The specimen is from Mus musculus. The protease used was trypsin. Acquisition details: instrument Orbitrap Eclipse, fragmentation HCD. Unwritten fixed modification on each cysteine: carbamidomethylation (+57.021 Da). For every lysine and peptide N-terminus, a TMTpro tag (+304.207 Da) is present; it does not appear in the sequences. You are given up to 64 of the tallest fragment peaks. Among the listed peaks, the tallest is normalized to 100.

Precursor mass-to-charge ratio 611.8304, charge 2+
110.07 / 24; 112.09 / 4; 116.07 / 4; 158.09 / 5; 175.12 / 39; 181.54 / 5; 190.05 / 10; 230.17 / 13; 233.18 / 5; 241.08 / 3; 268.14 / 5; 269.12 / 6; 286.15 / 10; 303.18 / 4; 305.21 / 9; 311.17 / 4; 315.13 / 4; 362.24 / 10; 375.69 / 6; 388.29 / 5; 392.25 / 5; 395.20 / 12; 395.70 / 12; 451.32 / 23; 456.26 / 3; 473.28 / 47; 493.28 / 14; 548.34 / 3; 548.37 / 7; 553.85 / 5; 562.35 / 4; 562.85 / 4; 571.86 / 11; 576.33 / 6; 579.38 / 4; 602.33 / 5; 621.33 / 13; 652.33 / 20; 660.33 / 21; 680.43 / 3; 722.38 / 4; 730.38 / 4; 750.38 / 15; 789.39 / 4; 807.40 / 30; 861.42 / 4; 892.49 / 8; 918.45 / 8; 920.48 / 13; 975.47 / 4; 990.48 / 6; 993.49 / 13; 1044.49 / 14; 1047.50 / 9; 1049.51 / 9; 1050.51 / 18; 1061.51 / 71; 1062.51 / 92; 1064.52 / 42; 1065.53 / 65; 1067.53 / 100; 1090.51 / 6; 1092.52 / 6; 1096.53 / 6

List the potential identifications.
{"GMQEGLQR": "99%"}

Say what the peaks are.
112.09 (imm. R-NH3); 158.09 (y1-NH3); 175.12 (y1); 286.15 (y2-NH3); 303.18 (y2); 305.21 (whole tag); 315.13 (internal QEG); 362.24 (b1); 456.26 (y4-NH3); 473.28 (y4); 493.28 (b2); 602.33 (y5); 621.33 (b3); 722.38 (a4); 730.38 (y6); 750.38 (b4); 789.39 (b5-H2O); 807.40 (b5); 861.42 (y7); 892.49 (a6); 920.48 (b6)

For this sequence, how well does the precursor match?
Error in ppm: +0.2 (calculated m/z 611.8303).

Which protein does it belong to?
Tetratricopeptide repeat protein 7B (Ttc7b, E9Q6P5), residues 491 to 498.

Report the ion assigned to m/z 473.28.
m/z 473.28 corresponds to y4, i.e. the last 4 residues (GLQR), charge 1+.

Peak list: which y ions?
y1, y2, y4, y5, y6 and y7.